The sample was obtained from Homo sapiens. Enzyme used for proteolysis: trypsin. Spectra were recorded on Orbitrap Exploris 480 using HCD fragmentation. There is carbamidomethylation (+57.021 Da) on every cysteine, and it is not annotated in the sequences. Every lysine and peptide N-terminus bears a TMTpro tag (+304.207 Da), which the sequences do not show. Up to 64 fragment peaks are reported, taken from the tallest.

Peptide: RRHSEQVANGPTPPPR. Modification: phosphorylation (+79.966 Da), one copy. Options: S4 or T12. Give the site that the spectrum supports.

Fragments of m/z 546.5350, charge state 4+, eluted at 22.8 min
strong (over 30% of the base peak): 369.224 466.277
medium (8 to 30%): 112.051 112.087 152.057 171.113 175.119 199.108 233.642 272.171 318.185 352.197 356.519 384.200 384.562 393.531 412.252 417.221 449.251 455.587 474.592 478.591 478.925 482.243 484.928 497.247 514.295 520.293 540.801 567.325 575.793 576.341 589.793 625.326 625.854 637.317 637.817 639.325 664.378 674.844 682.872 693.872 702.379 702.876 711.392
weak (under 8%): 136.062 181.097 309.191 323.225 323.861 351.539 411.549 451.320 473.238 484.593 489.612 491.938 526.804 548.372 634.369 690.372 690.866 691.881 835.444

S4, not T12, is consistent with b6+++ at 393.531, y5 at 567.325 and b6++ at 589.793. It is on S4, making the peptide RRHS(ph)EQVANGPTPPPR.

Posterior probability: 99%
Assigned peaks:
112.087: imm. R-NH3
171.113: int(VA)
175.119: y1
181.097: int(PT-H2O)
199.108: int(PT)
233.642: y4++
272.171: y2
352.197: y3-NH3
369.224: y3
393.531: b6+++
412.252: b4-H3PO4++
449.251: y4-NH3
466.277: y4
540.801: b6-H3PO4++
567.325: y5
589.793: b6++
625.854: b8-H3PO4++
639.325: b7++
664.378: y6
674.844: b8++
682.872: b9-H3PO4++
711.392: b10-H3PO4++
835.444: y8